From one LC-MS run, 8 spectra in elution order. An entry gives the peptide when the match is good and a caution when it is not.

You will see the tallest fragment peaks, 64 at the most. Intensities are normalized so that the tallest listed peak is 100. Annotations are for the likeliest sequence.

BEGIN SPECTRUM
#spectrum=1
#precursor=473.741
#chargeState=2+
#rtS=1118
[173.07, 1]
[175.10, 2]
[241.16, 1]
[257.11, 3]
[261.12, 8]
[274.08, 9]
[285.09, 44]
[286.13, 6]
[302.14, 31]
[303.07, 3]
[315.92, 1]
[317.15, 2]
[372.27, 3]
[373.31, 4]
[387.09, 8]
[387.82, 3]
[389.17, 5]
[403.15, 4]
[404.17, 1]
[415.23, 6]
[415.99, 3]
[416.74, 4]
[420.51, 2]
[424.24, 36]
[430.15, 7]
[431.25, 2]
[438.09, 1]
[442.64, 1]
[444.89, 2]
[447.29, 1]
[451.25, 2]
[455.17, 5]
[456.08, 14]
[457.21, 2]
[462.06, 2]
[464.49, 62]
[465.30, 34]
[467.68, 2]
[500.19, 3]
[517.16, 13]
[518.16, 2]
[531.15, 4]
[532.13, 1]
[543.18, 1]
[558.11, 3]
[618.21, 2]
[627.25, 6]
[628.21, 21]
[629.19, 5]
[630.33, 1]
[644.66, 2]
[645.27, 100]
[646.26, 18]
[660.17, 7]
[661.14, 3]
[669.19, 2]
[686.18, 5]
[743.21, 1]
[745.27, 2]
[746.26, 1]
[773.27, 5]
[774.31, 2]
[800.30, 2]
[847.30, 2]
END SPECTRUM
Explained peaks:
m/z 261.12: y3 +GGK
m/z 389.17: y4 +Q
m/z 517.16: y5 +Q
m/z 645.27: y6 +Q
m/z 847.30: y7 +W[Oxidation]
m/z 424.24: y7(2+)
m/z 302.14: b2 +VW[Oxidation]
m/z 430.15: b3 +Q
m/z 558.11: b4 +Q
m/z 686.18: b5 +Q
m/z 800.30: b7 +GG
m/z 500.19: y5-NH3
m/z 627.25: y6-H2O
m/z 628.21: y6-NH3
m/z 274.08: a2
m/z 464.49: precursor-H2O(2+)
m/z 431.25: b3 isotope
m/z 518.16: y5 isotope
m/z 629.19: y6-NH3 isotope
m/z 646.26: y6 isotope
Proposed peptide: VW[Oxidation]QQQGGK 75%; else something else 25%

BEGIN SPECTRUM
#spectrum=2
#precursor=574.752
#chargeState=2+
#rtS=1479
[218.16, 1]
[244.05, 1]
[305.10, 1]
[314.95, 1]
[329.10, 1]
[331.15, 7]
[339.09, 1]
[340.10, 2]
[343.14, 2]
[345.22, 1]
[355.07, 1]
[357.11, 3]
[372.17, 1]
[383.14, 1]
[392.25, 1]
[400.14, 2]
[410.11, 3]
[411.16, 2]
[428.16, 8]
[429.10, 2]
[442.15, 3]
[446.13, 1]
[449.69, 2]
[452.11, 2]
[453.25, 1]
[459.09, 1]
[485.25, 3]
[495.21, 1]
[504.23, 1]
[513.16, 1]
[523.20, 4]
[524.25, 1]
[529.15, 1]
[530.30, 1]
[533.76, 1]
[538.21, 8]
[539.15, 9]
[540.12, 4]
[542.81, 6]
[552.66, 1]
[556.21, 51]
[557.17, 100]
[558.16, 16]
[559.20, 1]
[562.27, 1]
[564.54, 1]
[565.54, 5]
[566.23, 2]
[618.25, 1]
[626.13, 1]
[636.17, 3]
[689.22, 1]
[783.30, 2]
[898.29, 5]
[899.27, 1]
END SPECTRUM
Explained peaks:
m/z 452.11: y4
m/z 523.20: y5 +A
m/z 636.17: y6 +L
m/z 485.25: a4
m/z 524.25: y5 isotope
Proposed peptide: YADM[Dioxidation]LAM[Oxidation]SAK 40%; else something else 60%

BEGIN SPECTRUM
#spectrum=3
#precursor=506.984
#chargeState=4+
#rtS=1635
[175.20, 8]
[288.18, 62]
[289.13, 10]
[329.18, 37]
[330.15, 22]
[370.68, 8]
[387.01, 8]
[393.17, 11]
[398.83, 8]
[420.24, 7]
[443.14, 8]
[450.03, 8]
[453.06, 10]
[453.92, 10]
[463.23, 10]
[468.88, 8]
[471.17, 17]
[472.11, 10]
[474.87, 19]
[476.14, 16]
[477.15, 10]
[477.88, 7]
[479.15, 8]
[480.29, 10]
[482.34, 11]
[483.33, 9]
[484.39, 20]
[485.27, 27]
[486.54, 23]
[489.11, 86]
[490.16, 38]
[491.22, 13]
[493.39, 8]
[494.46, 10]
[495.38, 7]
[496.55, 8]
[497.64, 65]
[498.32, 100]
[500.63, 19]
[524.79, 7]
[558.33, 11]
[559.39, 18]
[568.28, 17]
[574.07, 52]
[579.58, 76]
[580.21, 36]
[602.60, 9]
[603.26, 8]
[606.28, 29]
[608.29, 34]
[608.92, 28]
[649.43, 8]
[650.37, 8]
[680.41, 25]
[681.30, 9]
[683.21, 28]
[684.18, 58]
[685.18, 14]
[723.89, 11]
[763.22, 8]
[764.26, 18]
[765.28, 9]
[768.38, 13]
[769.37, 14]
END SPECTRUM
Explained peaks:
m/z 175.20: y1 +R
m/z 288.18: y2 +I
m/z 603.26: y5 +LSD
m/z 370.68: y6(2+) +H
m/z 496.55: y8(2+) +NH
m/z 606.28: y10(2+) +GY
m/z 608.29: y15(3+)
m/z 463.23: b4
m/z 574.07: b10(2+)
m/z 579.58: b15(3+)
Proposed peptide: SNM[Oxidation]NNHVGYNHHLSDIR via the M+1 peak 95%
Formula: C83H126N30O28S
Explained intensity: 22%
Bond coverage: 9 of 16
Order taken from the database: S1-N2, M3-N4, N5-V7, G8-Y9, L13-D15

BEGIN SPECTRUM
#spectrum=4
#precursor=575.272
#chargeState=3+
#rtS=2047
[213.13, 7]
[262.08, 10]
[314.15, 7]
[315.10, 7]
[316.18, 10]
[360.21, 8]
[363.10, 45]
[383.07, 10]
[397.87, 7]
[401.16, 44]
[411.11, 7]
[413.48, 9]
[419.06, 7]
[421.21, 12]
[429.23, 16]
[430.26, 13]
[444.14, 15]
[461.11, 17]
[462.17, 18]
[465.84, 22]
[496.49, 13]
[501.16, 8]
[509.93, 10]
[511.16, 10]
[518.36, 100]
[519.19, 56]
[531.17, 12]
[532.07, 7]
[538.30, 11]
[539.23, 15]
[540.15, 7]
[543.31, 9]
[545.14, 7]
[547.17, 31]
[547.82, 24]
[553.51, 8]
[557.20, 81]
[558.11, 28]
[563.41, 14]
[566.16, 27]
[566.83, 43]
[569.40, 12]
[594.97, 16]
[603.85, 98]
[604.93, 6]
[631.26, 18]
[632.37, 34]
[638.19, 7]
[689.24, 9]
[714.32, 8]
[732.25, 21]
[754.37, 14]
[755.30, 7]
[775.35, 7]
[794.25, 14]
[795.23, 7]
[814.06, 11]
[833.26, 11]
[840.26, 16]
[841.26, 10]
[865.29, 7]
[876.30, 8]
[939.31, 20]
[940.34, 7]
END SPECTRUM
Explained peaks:
m/z 461.11: y4
m/z 518.36: y5 +G
m/z 631.26: y6 +I
m/z 316.18: y6(2+)
m/z 794.25: y7 +Y
m/z 397.87: y7(2+)
m/z 865.29: y8 +A
m/z 444.14: b4
m/z 465.84: b9(2+)
m/z 547.17: b10(2+) +Y
m/z 603.85: b11(2+) +I
m/z 632.37: b12(2+) +G
m/z 689.24: b13(2+) +N
m/z 501.16: y5-NH3
m/z 421.21: b8-H2O(2+)
m/z 538.30: b10-H2O(2+)
m/z 569.40: precursor-H2O(3+)
m/z 795.23: y7 isotope
Proposed peptide: RTDAQN[Deamidated]TAAYIGNGDR 80%; else RTDAQ[Deamidated]NTAAYIGNGDR 15%

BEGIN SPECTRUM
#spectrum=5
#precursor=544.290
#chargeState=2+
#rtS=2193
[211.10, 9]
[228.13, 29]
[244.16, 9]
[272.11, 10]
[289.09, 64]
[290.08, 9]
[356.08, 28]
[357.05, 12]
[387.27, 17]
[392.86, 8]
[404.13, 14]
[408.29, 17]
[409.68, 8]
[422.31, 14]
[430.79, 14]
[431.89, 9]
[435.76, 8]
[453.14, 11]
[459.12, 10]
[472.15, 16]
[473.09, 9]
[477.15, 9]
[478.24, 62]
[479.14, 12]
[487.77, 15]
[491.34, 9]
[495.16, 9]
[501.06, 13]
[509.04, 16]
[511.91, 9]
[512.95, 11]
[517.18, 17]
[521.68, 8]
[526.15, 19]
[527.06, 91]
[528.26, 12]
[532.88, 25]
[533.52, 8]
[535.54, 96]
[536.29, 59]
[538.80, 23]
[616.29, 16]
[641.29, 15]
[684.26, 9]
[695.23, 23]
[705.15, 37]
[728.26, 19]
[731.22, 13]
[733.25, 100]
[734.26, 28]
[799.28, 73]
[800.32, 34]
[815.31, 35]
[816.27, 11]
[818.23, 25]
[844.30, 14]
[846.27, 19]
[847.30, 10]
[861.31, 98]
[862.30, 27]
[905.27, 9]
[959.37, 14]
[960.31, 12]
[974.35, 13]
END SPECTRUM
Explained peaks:
m/z 289.09: y2 +NR
m/z 404.13: y3 +N[Deamidated]
m/z 517.18: y4 +L
m/z 616.29: y5 +V
m/z 731.22: y6 +D
m/z 846.27: y7 +D
m/z 959.37: y8 +L
m/z 472.15: b4
m/z 684.26: b6 +VL
m/z 799.28: b7 +N[Deamidated]
m/z 535.54: precursor-H2O(2+)
m/z 800.32: b7 isotope
m/z 847.30: y7 isotope
Proposed peptide: KLDDVLN[Deamidated]NR 98%
Formula: C45H78N14O17
Explained intensity: 26%
Bond coverage: 7 of 8
Order taken from the database: N8-R9

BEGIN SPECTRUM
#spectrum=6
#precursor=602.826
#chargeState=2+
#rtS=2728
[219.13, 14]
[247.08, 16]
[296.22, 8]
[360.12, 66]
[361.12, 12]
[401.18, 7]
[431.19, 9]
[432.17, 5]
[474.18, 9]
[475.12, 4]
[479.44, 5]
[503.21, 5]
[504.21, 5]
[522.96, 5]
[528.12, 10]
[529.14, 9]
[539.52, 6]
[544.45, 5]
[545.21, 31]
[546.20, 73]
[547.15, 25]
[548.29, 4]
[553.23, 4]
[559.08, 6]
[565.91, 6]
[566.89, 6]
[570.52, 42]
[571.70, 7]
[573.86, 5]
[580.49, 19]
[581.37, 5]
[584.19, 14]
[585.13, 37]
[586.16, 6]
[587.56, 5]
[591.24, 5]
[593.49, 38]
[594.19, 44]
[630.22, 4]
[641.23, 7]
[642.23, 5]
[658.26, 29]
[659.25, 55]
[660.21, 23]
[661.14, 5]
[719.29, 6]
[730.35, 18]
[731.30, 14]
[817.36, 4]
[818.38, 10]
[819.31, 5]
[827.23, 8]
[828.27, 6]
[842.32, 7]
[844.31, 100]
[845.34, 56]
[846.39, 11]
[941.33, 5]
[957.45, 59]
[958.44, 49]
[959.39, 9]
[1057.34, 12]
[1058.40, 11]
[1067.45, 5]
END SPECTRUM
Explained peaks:
m/z 360.12: y3 +NVK
m/z 545.21: y5 +AN
m/z 844.31: y7 +LW
m/z 1057.34: y10 +AAA
m/z 219.13: b2 +FA
m/z 361.12: b4 +AA
m/z 959.39: b9
m/z 528.12: y5-NH3
m/z 827.23: b8-H2O
m/z 941.33: b9-H2O
m/z 817.36: a8
m/z 474.18: y4 or b5
m/z 731.30: y6 or b7
m/z 594.19: precursor-H2O(2+)
Proposed peptide: FAAALWANNVK 90%; else FAAAWLANNVK 5%
Formula: C57H85N15O14
Explained intensity: 31%
Bond coverage: 6 of 10
Order taken from the database: L5-W6, A7-N8, V10-K11

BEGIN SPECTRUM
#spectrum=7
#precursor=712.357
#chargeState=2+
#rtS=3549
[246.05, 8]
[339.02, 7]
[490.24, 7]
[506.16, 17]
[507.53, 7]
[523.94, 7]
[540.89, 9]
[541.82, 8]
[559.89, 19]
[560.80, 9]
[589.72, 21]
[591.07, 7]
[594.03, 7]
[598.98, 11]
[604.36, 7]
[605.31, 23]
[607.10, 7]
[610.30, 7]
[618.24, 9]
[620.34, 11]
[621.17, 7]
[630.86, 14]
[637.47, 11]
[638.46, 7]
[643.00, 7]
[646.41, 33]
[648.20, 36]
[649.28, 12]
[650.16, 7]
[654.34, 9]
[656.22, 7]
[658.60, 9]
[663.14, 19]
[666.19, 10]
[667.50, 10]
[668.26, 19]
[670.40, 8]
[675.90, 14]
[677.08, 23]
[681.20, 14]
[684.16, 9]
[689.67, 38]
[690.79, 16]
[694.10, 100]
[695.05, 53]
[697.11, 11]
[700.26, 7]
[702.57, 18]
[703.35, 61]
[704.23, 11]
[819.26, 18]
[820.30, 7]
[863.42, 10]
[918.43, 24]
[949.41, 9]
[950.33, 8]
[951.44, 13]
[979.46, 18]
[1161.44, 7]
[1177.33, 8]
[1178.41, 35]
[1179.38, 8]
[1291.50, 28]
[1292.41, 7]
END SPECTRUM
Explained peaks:
m/z 246.05: y2 +LN
m/z 618.24: y6
m/z 819.26: y8 +NS
m/z 918.43: y9 +V
m/z 506.16: b5
m/z 605.31: b6 +V
m/z 863.42: b9 +NSG
m/z 1178.41: b12 +DTV
m/z 1291.50: b13 +L
m/z 703.35: precursor-H2O(2+)
m/z 820.30: y8 isotope
m/z 1179.38: b12 isotope
m/z 1292.41: b13 isotope
Proposed peptide: VYSGVVNSGDTVLN 99%
Formula: C61H98N16O23
Explained intensity: 25%
Bond coverage: 6 of 13
Order taken from the database: V1-V5, N7-S8, D10-V12

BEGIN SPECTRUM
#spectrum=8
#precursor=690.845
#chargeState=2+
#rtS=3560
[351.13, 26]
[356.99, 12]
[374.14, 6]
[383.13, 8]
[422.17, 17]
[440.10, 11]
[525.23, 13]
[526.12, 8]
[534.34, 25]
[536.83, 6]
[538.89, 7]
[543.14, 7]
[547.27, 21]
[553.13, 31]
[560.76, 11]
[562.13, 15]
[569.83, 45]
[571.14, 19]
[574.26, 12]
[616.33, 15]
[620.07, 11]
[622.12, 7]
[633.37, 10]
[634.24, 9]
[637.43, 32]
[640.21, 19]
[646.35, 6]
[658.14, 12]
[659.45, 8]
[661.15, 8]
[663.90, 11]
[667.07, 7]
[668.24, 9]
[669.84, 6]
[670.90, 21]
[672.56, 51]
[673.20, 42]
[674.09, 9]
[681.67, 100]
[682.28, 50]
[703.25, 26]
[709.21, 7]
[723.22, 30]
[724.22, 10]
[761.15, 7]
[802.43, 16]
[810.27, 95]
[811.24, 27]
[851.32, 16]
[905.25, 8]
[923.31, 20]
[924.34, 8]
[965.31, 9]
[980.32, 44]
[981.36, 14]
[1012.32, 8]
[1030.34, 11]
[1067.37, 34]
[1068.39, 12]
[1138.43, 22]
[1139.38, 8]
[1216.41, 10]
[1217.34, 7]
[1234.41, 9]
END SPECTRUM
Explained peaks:
m/z 351.13: y3 +GFK
m/z 723.22: y6 +C[Carbamidomethyl]P[Oxidation]V
m/z 810.27: y7 +S
m/z 923.31: y8 +L
m/z 980.32: y9 +G
m/z 1067.37: y10 +S
m/z 534.34: y10(2+)
m/z 1138.43: y11 +A
m/z 569.83: y11(2+)
m/z 571.14: b6
m/z 658.14: b7 +S
m/z 1030.34: b10 +C[Carbamidomethyl]P[Oxidation]V
m/z 1234.41: b12 +GF
m/z 905.25: y8-H2O
m/z 383.13: b4-H2O
m/z 440.10: b5-H2O
m/z 553.13: b6-H2O
m/z 640.21: b7-H2O
m/z 1012.32: b10-H2O
m/z 1216.41: b12-H2O
m/z 543.14: a6
m/z 681.67: precursor-H2O(2+)
m/z 724.22: y6 isotope
m/z 811.24: y7 isotope
m/z 924.34: y8 isotope
m/z 981.36: y9 isotope
m/z 1068.39: y10 isotope
m/z 1139.38: y11 isotope
m/z 1217.34: b12-H2O isotope
Proposed peptide: ELASGLSC[Carbamidomethyl]P[Oxidation]VGFK 75%; else something else 25%

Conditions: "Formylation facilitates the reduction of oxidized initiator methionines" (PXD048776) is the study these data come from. Species: Escherichia coli. The study asks how formylation or acetylation of initiator methionines affects their oxidation and their enzymatic reduction by methionine sulfoxide reductases. These two runs appear to be in vitro assays of a formylated MobB N-terminal substrate reduced by MsrA or by MsrB. Sample details: method: C18 nanoLC, Orbitrap Fusion Lumos, positive mode, DDA CID. Protein cleavage by trypsin. Frag. method: CID. Expect fragment mass errors of up to 0.5 m/z.